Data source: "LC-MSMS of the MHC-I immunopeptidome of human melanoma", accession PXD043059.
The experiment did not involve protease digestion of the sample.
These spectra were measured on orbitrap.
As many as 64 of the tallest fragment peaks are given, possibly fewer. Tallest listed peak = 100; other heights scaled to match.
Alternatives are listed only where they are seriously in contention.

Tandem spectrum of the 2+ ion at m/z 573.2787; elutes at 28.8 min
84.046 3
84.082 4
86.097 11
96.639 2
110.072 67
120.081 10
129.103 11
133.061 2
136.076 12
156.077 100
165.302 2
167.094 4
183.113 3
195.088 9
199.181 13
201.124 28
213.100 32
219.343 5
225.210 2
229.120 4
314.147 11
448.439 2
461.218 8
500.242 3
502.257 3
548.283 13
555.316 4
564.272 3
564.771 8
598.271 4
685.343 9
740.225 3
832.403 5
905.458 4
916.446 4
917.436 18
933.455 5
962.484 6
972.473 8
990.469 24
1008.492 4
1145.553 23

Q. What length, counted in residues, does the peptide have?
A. Its length is 9 residues.

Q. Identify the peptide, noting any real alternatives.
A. EVYRHFTGH
Reliability: firm
Other possibilities: -

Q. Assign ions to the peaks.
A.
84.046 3 imm. E-18
84.082 4 n/a
86.097 11 n/a
96.639 2 n/a
110.072 67 imm. H
120.081 10 imm. F
129.103 11 n/a
133.061 2 n/a
136.076 12 imm. Y
156.077 100 y1
165.302 2 n/a
167.094 4 n/a
183.113 3 n/a
195.088 9 y2-18
199.181 13 n/a
201.124 28 a2
213.100 32 y2
219.343 5 n/a
225.210 2 n/a
229.120 4 b2
314.147 11 y3
448.439 2 n/a
461.218 8 y4
500.242 3 y8-17^2
502.257 3 n/a
548.283 13 b4
555.316 4 n/a
564.272 3 prec-18^2
564.771 8 prec-17^2
598.271 4 y5
685.343 9 b5
740.225 3 n/a
832.403 5 b6
905.458 4 a7
916.446 4 b7-17
917.436 18 y7
933.455 5 b7
962.484 6 a8
972.473 8 b8-18
990.469 24 b8
1008.492 4 n/a
1145.553 23 prec

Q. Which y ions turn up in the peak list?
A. y1, y2, y3, y4, y5 and y7.